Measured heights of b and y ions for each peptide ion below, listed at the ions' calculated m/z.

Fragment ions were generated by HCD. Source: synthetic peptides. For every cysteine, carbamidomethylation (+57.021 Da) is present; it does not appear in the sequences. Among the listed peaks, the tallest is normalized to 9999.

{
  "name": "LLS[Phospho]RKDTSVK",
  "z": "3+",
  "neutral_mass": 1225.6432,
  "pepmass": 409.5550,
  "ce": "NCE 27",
  "ms2": [[147.113, 9999, "y1"], [217.634, 200, "y4(2+)"], [227.175, 2500, "b2"], [246.181, 1999, "y2"], [333.213, 1700, "y3"], [397.202, 300, "b6(2+)"], [417.246, 2199, "y7(2+)"], [434.261, 8197, "y4"], [500.745, 1999, "y8(2+)"], [549.288, 2500, "y5"], [557.287, 900, "y9(2+)"], [677.383, 700, "y6"], [678.370, 300, "b5"]]
}

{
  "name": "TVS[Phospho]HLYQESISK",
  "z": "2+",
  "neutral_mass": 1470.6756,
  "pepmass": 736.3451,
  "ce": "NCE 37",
  "ms2": [[147.113, 3701, "y1"], [201.123, 900, "b2"], [234.145, 9999, "y2"], [347.229, 1300, "y3"], [368.122, 200, "b3"], [434.261, 1999, "y4"], [552.788, 700, "y9(2+)"], [563.304, 1300, "y5"], [618.265, 300, "b5"], [691.362, 800, "y6"], [781.328, 600, "b6"], [854.425, 4399, "y7"], [909.387, 500, "b7"], [967.509, 2800, "y8"], [1104.568, 500, "y9"]]
}

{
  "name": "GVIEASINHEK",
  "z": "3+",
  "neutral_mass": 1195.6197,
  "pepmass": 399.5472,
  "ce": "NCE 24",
  "ms2": [[147.113, 500, "y1"], [157.097, 2900, "b2"], [270.181, 500, "b3"], [276.155, 400, "y2"], [320.674, 200, "y5(2+)"], [364.190, 1000, "y6(2+)"], [399.224, 1300, "b4"], [399.709, 4799, "y7(2+)"], [413.214, 800, "y3"], [464.230, 3999, "y8(2+)"], [520.772, 9999, "y9(2+)"], [527.257, 1700, "y4"], [640.341, 1000, "y5"], [727.373, 3000, "y6"], [798.410, 8700, "y7"], [927.453, 2800, "y8"]]
}

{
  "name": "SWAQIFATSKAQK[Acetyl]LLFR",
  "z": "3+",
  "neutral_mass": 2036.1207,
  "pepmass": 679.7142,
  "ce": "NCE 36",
  "ms2": [[175.119, 2900, "y1"], [274.119, 9999, "b2"], [322.187, 1700, "y2"], [345.156, 1700, "b3"], [435.271, 1600, "y3"], [473.214, 700, "b4"], [523.329, 600, "y8(2+)"], [548.355, 1600, "y4"], [566.846, 1600, "y9(2+)"], [617.369, 600, "y10(2+)"], [652.888, 2700, "y11(2+)"], [718.461, 1700, "y5"], [726.422, 3798, "y12(2+)"], [782.964, 1999, "y13(2+)"], [846.520, 3701, "y6"], [882.512, 800, "y15(2+)"], [917.557, 9398, "y7"], [1045.652, 1800, "y8"], [1132.684, 3401, "y9"], [1233.731, 3999, "y10"], [1304.769, 2800, "y11"], [1451.837, 1700, "y12"]]
}

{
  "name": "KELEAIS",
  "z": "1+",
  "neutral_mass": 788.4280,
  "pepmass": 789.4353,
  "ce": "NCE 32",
  "ms2": [[258.145, 1700, "b2"], [371.229, 4099, "b3"], [500.271, 3000, "b4"], [571.309, 9101, "b5"], [684.393, 9999, "b6"]]
}

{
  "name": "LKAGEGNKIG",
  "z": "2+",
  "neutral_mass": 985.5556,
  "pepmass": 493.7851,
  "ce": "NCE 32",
  "ms2": [[189.123, 1800, "y2"], [242.186, 3300, "b2"], [313.223, 1300, "b3"], [317.218, 1300, "y3"], [399.727, 1500, "b8(2+)"], [437.243, 3798, "y9(2+)"], [456.269, 1200, "b9(2+)"], [488.283, 1000, "y5"], [499.287, 400, "b5"], [617.325, 500, "y6"], [670.352, 5600, "b7"], [674.347, 2700, "y7"], [745.384, 9999, "y8"], [798.447, 3401, "b8"], [873.479, 800, "y9"]]
}

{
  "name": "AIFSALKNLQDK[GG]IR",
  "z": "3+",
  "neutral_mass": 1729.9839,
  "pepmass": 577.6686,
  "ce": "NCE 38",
  "ms2": [[175.119, 5297, "y1"], [185.128, 3899, "b2"], [288.203, 1300, "y2"], [419.229, 900, "b4"], [530.341, 2700, "y3"], [564.828, 3501, "y8(2+)"], [621.370, 900, "y9(2+)"], [645.368, 3899, "y4"], [656.888, 1000, "y10(2+)"], [700.404, 2400, "y11(2+)"], [773.426, 3601, "y5"], [773.939, 2800, "y12(2+)"], [886.510, 5497, "y6"], [1000.553, 9999, "y7"], [1128.648, 3701, "y8"]]
}

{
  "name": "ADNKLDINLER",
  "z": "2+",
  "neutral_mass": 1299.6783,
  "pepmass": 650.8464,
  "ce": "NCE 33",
  "ms2": [[175.119, 2900, "y1"], [187.071, 1200, "b2"], [301.114, 900, "b3"], [304.162, 600, "y2"], [417.246, 600, "y3"], [429.209, 600, "b4"], [500.793, 1600, "y8(2+)"], [531.289, 2099, "y4"], [542.293, 1600, "b5"], [557.814, 1600, "y9(2+)"], [615.328, 400, "y10(2+)"], [644.373, 4899, "y5"], [657.320, 600, "b6"], [759.400, 9999, "y6"], [770.404, 300, "b7"], [872.484, 9599, "y7"], [884.447, 100, "b8"], [1000.579, 1000, "y8"], [1114.621, 300, "y9"]]
}

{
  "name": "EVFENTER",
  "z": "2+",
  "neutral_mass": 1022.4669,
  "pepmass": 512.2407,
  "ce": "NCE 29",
  "ms2": [[175.119, 1200, "y1"], [229.118, 2400, "b2"], [304.162, 400, "y2"], [398.185, 2600, "y6(2+)"], [405.209, 1700, "y3"], [519.252, 5497, "y4"], [648.295, 5200, "y5"], [795.363, 9999, "y6"]]
}

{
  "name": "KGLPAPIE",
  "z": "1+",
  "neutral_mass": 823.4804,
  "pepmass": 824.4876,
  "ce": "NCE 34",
  "ms2": [[186.124, 200, "b2"], [261.145, 600, "y2"], [299.208, 1400, "b3"], [358.197, 9999, "y3"], [396.261, 800, "b4"], [429.234, 1200, "y4"], [467.298, 5600, "b5"], [526.287, 4299, "y5"], [564.350, 400, "b6"], [639.371, 500, "y6"], [677.434, 1000, "b7"], [696.393, 100, "y7"]]
}

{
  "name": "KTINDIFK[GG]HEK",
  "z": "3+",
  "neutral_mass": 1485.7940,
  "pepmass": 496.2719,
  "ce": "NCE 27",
  "ms2": [[147.113, 1000, "y1"], [207.111, 100, "y3(2+)"], [230.150, 200, "b2"], [276.155, 1000, "y2"], [286.656, 200, "b5(2+)"], [328.180, 500, "y4(2+)"], [343.234, 100, "b3"], [401.714, 1899, "y5(2+)"], [413.214, 2300, "y3"], [457.277, 100, "b4"], [458.256, 4399, "y6(2+)"], [515.769, 600, "y7(2+)"], [572.304, 5297, "b5"], [572.791, 3000, "y8(2+)"], [606.330, 500, "b9(2+)"], [629.333, 4199, "y9(2+)"], [655.352, 3100, "y4"], [670.852, 1999, "b10(2+)"], [679.857, 9999, "y10(2+)"], [802.421, 5200, "y5"], [832.456, 400, "b7"], [915.505, 600, "y6"], [1030.532, 700, "y7"], [1144.575, 1300, "y8"]]
}

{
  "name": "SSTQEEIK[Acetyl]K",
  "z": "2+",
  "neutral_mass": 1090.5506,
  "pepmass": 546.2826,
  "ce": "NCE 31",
  "ms2": [[147.113, 2900, "y1"], [175.071, 2500, "b2"], [276.119, 100, "b3"], [317.218, 5097, "y2"], [404.178, 200, "b4"], [408.727, 900, "y6(2+)"], [430.302, 2700, "y3"], [459.251, 1999, "y7(2+)"], [502.767, 200, "y8(2+)"], [533.220, 400, "b5"], [559.345, 3798, "y4"], [662.263, 200, "b6"], [688.388, 9999, "y5"], [816.446, 4399, "y6"], [917.494, 3899, "y7"], [1004.526, 300, "y8"]]
}

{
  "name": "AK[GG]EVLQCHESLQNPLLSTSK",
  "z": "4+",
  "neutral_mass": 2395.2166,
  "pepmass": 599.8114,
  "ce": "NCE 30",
  "ms2": [[147.113, 2099, "y1"], [234.145, 1200, "y2"], [314.182, 1500, "b2"], [335.193, 1500, "y3"], [373.226, 7099, "y7(2+)"], [422.225, 3798, "y4"], [430.248, 400, "y8(2+)"], [432.872, 400, "b10(3+)"], [443.225, 1300, "b3"], [535.309, 9999, "y5"], [542.293, 1899, "b4"], [551.267, 700, "b13(3+)"], [605.288, 1000, "b9(2+)"], [648.393, 2900, "y6"], [648.804, 5000, "b10(2+)"], [655.377, 1200, "b5"], [705.346, 6801, "b11(2+)"], [745.445, 8398, "y7"], [769.375, 7597, "b12(2+)"], [826.396, 7597, "b13(2+)"], [859.488, 1999, "y8"]]
}

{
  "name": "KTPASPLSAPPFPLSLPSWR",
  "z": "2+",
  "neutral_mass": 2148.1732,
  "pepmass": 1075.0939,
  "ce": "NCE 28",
  "ms2": [[175.119, 700, "y1"], [230.150, 300, "b2"], [398.240, 200, "b4"], [485.272, 1400, "b5"], [545.283, 1899, "y4"], [648.859, 1400, "y11(2+)"], [695.409, 600, "b7"], [745.399, 200, "y6"], [782.441, 600, "b8"], [832.962, 1000, "y15(2+)"], [853.478, 5097, "b9"], [950.531, 200, "b10"], [955.536, 1100, "y8"], [960.523, 5400, "y18(2+)"], [1011.046, 1300, "y19(2+)"], [1194.652, 600, "b12"], [1199.657, 600, "y10"], [1296.710, 9999, "y11"], [1367.747, 1100, "y12"], [1454.779, 800, "y13"], [1604.905, 200, "b16"], [1664.916, 1700, "y15"]]
}